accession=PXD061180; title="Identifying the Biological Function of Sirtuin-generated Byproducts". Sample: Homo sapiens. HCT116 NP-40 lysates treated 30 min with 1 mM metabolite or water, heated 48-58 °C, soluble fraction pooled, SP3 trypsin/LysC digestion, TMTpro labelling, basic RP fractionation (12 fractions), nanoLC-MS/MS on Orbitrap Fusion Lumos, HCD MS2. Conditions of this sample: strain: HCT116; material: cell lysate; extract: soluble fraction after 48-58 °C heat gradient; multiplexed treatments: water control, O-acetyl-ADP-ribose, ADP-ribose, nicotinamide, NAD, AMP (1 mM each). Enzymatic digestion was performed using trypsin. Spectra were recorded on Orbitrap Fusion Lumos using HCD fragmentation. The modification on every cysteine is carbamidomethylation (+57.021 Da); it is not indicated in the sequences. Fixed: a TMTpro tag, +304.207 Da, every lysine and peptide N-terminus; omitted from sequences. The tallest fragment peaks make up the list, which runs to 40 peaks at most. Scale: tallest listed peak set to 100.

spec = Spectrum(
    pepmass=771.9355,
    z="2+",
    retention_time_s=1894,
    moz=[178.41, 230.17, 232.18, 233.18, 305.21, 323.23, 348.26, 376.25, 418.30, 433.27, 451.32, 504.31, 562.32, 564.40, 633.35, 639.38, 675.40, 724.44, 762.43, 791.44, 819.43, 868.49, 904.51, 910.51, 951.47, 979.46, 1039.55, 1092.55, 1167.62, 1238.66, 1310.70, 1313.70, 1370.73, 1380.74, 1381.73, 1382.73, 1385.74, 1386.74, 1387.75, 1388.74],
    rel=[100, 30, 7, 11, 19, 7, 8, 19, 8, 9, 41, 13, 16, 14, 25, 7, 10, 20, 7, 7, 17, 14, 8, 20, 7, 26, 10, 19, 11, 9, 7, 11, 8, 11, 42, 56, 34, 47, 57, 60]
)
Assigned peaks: 451.32 -> y1 +K; 564.40 -> y2 +I; 724.44 -> y3 +C; 910.51 -> y4 +W; 1039.55 -> y5 +E; 1167.62 -> y6 +Q; 376.25 -> b1 +A; 504.31 -> b2 +Q; 633.35 -> b3 +E; 819.43 -> b4 +W; 979.46 -> b5 +C; 1092.55 -> b6 +I; 348.26 -> a1; 791.44 -> a4; 951.47 -> a5; 305.21 -> tag ion
First choice: AQEWCIK
Estimated confidence: 99%
Modified residues: only the fixed ones | Error: +2.8 ppm | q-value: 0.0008 | Organism: Homo sapiens | Residues whose order the peaks leave open: none